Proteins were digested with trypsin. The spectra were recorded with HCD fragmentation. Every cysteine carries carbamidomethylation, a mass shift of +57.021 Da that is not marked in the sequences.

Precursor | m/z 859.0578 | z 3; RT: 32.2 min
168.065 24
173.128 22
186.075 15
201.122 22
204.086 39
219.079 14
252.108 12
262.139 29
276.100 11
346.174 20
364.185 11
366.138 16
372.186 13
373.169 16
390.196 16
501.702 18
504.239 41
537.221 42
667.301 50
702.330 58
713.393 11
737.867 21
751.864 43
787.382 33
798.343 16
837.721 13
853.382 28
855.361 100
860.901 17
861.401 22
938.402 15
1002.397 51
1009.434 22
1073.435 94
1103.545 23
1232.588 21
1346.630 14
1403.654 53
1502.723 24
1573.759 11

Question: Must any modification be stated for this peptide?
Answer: Yes, the peptide has oxidation on M16.

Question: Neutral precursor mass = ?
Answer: 2574.152 Da [(m/z − 1.00728) × 3].

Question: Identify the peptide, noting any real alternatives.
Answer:
#1 VTYLVHNFEEGGGVAM(+15.99)GMYNQDK - secure

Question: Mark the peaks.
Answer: 173.128 a2 | 201.122 b2 | 219.079 int(AM(+15.99)) | 252.108 int(HN) | 262.139 y2 | 276.100 int(AM(+15.99)G) | 346.174 b3-H2O | 364.185 b3 | 372.186 y3-H2O | 373.169 y3-NH3 | 390.196 y3 | 501.702 y8++ | 504.239 y4 | 537.221 y9++ | 667.301 y5 | 702.330 b13++ | 713.393 b6 | 751.864 b14++ | 787.382 b15++ | 798.343 y6 | 837.721 p-CH4SO+++ | 853.382 p-NH3+++ | 855.361 y7 | 860.901 b16++ | 861.401 b16++ isotope | 938.402 y8-CH4SO | 1002.397 y8 | 1009.434 y9-CH4SO | 1073.435 y9 | 1103.545 b9 | 1232.588 b10 | 1346.630 b12 | 1403.654 b13 | 1502.723 b14 | 1573.759 b15

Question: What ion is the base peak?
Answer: The peak at m/z 855.361 is the ion y7, which here means the last 7 residues (GMYNQDK), charge 1+.

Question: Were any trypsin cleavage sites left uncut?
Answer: The peptide contains none.